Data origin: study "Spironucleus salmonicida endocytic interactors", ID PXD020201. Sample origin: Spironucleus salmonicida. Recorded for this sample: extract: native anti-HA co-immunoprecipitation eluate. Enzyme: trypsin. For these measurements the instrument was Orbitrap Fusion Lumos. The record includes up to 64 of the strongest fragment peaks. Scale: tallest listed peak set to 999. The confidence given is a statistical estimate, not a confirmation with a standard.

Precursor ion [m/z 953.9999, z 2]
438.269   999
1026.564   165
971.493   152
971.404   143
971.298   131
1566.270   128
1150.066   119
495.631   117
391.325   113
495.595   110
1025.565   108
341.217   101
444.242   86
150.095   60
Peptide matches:
* AVGASGPGEGVPDVYIPPPK - 0.60
* other - 0.40
Ion assignments: 341.22 y3, 438.27 y4, 1025.57 y9